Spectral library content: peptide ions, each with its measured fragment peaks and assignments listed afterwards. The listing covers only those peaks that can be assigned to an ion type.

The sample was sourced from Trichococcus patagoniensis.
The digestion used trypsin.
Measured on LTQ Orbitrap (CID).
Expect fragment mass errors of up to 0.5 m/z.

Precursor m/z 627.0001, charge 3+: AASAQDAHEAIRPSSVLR
369.31	2	y3-H2O
464.51	3	y8^2
500.01	3	y9^2
521.42	12	y14-NH3^3 or y14-H2O^3
550.68	27	y15^3
564.50	4	y10^2
573.88	13	y16-H2O^3
579.73	100	y16^3
597.32	12	b7-H2O
603.23	22	y17^3 or b12-NH3^2
632.78	3	y11^2
658.41	7	y6
668.33	10	y12^2
726.02	42	y13^2
790.00	47	y14^2
825.49	23	y15^2
868.90	20	y16^2
881.21	6	b9
904.62	2	y17^2
Posterior probability: 0.99

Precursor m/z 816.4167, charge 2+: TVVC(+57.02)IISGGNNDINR
460.04	6	b4
555.09	11	b5-H2O
572.99	29	b5
586.82	5	y11^2
631.18	13	y5
666.84	22	y12^2
668.06	37	b6-H2O
686.02	59	b6
716.13	34	y13^2
745.13	25	y6
755.29	12	b7-H2O
773.35	18	b7
802.36	28	y7 or a8
807.33	24	precursor-H2O^2
842.27	9	y8-NH3
859.44	73	y8
929.27	9	y9-NH3
946.19	100	y9
1001.29	9	b10
1059.31	70	y10
1172.43	26	y11
1325.41	7	b13-H2O
1343.25	31	b13
Posterior probability: 0.99

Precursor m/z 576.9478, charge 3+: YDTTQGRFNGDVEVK
246.24	5	y2
251.08	6	a2
532.26	5	y9^2
560.72	34	y10^2
609.11	5	b5
624.88	40	y11^2
646.22	5	y6
675.41	42	y12^2
716.91	17	y13-H2O^2
725.75	100	y13^2
742.20	14	b13^2
774.51	20	y14-H2O^2
783.42	38	y14^2
Posterior probability: 0.99